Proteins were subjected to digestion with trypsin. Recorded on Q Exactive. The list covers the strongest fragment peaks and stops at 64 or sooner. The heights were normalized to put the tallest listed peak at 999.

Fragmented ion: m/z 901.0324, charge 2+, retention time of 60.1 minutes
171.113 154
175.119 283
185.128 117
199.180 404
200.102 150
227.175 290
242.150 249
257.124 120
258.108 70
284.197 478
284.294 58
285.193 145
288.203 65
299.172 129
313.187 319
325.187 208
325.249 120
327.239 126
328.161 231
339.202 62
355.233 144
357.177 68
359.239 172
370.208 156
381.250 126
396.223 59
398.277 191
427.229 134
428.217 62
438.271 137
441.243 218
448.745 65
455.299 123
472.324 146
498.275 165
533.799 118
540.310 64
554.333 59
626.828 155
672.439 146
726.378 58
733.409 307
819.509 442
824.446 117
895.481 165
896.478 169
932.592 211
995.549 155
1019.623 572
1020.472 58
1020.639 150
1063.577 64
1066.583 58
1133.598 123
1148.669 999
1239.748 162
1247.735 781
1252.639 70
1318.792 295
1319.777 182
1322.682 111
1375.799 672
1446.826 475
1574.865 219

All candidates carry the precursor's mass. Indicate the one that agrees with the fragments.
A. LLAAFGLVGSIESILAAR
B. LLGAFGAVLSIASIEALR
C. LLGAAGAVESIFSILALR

Option: C; peptide: LLGAAGAVESIFSILALR. Totals of matched b and y ions: 3 for A, 8 for B and 16 for C.

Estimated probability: 99%
Assigned peaks: y1 +R = 175.119 | y2 +L = 288.203 | y3 +A = 359.239 | y4 +L = 472.324 | y6 +SI = 672.439 | y7 +F = 819.509 | y8 +I = 932.592 | y9 +S = 1019.623 | y10 +E = 1148.669 | y11 +V = 1247.735 | y13 +GA = 1375.799 | y14 +A = 1446.826 | b2 +LL = 227.175 | b3 +G = 284.197 | b4 +A = 355.233 | b7 +AGA = 554.333 | y4-NH3 = 455.299 | a2 = 199.180 | a4 = 327.239 | int LG = 171.113 | int LA = 185.128 | int GAA = 200.102 | int LGA = 242.150 | int GAAG = 257.124 | int AGAV = 299.172 | int LGAA = 313.187 | int GAVE = 357.177